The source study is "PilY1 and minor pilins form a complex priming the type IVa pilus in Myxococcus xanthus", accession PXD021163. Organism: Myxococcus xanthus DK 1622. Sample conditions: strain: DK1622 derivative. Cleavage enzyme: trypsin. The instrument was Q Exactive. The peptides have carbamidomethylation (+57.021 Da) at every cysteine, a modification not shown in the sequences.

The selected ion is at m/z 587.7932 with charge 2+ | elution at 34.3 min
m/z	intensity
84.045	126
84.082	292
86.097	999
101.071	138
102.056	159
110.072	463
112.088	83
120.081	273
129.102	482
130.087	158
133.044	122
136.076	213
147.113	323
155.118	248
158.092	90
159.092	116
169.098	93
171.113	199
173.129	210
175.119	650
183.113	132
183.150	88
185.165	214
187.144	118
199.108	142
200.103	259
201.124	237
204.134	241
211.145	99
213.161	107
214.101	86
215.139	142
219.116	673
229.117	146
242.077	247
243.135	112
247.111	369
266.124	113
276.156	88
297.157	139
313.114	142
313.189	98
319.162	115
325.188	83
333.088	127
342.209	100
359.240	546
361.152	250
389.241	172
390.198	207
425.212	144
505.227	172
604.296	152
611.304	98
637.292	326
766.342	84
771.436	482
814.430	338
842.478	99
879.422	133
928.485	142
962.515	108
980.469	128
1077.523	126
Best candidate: M(ox)VNPLVDAN(deam)GK
Est. probability: 99%
Calculated monoisotopic mass: 1173.5700 Da; Error: +1.6 ppm; Share of listed intensity explained: 40%; Source protein: Lipoprotein (MXAN_7039, Q1CWS1); Precursor neutral mass: 1173.572 Da; Stretches of unproven order: M1-V2, P4-L5
Fragment matches:
* 147.113 = y1
* 204.134 = y2
* 319.162 = y3
* 390.198 = y4
* 505.227 = y5
* 604.296 = y6
* 814.430 = y8
* 928.485 = y9
* 247.111 = b2
* 361.152 = b3
* 129.102 = y1-H2O
* 130.087 = y1-NH3
* 183.113 = b2-CH4SO
* 297.157 = b3-CH4SO
* 219.116 = a2
* 325.188 = int(NPL)
* 611.304 = int(PLVDAN(deam))
* 84.082 = K-NH3 immonium
* 86.097 = L/I immonium